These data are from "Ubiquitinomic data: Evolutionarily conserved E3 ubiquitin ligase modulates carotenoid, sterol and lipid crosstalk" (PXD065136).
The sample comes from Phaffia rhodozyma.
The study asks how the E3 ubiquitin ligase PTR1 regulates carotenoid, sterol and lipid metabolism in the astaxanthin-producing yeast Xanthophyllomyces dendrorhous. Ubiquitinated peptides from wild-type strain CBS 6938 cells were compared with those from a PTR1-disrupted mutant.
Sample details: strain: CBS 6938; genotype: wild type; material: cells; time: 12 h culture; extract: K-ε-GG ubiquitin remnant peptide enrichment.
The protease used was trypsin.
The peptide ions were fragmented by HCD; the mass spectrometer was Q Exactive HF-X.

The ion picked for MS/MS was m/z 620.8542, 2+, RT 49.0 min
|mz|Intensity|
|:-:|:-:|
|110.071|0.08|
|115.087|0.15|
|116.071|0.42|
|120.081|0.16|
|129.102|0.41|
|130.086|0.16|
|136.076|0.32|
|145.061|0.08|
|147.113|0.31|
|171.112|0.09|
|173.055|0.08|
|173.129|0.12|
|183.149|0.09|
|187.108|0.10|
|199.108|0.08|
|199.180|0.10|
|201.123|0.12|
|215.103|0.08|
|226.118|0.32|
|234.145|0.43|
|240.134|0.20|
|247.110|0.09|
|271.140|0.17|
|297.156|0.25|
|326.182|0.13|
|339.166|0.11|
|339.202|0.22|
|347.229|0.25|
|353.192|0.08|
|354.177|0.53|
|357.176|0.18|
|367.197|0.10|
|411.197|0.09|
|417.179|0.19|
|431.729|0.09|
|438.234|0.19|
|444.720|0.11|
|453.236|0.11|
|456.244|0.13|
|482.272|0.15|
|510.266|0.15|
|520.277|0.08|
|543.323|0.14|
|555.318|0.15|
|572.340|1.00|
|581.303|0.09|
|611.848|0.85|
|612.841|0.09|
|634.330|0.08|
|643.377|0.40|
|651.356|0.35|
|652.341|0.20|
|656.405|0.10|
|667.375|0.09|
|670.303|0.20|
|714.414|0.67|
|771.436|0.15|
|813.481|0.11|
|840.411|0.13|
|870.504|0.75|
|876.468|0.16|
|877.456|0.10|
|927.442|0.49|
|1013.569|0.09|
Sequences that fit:
1. QK[GG]GVAAPQLSK	almost certain
Modified residues: a diglycine remnant of ubiquitin on K2
Calculated mass: 1239.6935 Da
Mass error: +0.3 ppm
Explained intensity: 63%
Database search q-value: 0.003
Source protein: 40s ribosomal protein s20 (A0A0F7SJL9)
Residues: 8-18
Cleavage: one end was not made by the enzyme
Peak labels:
y1-H2O	129.10
y1-NH3	130.09
y1	147.11
VA internal	171.11
LS-CO internal	173.13
LS internal	201.12
PQ internal	226.12
y2	234.15
AAP internal	240.13
APQ internal	297.16
b6-H2O^2	326.18
PQL internal	339.20
y3	347.23
b2-H2O	353.19
b2-NH3	354.18
b3-NH3	411.20
b4-NH3	510.27
y5-NH3	555.32
y5	572.34
b5-NH3	581.30
precursor-H2O^2	611.85
y6	643.38
b6-H2O	651.36
b6-NH3	652.34
y7	714.41
y8	813.48
y9	870.50
b8-H2O	876.47
b8-NH3	877.46